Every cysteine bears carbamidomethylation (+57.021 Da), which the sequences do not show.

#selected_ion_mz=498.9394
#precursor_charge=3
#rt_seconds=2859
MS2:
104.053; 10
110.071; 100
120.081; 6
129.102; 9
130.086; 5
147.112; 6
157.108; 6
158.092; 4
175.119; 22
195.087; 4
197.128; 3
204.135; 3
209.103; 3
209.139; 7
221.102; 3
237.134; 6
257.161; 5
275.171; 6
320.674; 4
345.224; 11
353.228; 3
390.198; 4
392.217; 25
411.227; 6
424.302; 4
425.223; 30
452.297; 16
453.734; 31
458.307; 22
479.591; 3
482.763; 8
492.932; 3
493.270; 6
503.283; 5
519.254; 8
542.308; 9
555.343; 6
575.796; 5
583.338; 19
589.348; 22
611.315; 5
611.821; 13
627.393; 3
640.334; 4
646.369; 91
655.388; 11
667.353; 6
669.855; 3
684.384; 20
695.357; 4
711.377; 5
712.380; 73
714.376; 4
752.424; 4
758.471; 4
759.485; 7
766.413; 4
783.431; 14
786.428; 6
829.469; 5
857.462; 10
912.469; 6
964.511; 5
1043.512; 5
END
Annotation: {"y1": 175.12, "y3": 345.22, "y4": 458.31, "y5": 589.35, "y6": 646.37, "y7": 783.43, "y7++": 392.22, "y8": 912.47, "y9": 1043.51, "y12++": 669.86, "b3": 353.23, "b4": 452.30, "b5": 583.34, "b6": 712.38, "b7++": 425.22, "b8++": 453.73, "b9++": 519.25, "b10++": 575.80, "b11++": 611.32, "y1-H2O": 157.11, "y1-NH3": 158.09, "y2-NH3": 257.16, "b2-NH3": 237.13, "b6-NH3": 695.36, "a4": 424.30, "a5": 555.34, "a6": 684.38, "parent-H2O+++": 492.93, "int. HG": 195.09, "int. PV": 197.13, "immonium M": 104.05, "immonium H": 110.07}
Top candidate: RPVVMEHGMIAVR
Estimated probability: 0.99
Calculated monoisotopic mass: 1493.7959 Da; Mass error: +0.3 ppm; Explained intensity: 76%; Bonds covered: 11 of 12; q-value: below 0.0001; Taxon: Bacillus atrophaeus; Neutral mass: 1493.796 Da

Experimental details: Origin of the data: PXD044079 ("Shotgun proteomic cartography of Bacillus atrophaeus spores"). Sample organism: Bacillus atrophaeus ATCC 9372. Recorded for this sample: strain: ATCC 9372; material: spores; extract: SDS-PAGE single band, trypsin digest. Proteolysis: trypsin. The spectra were recorded on Q Exactive HF.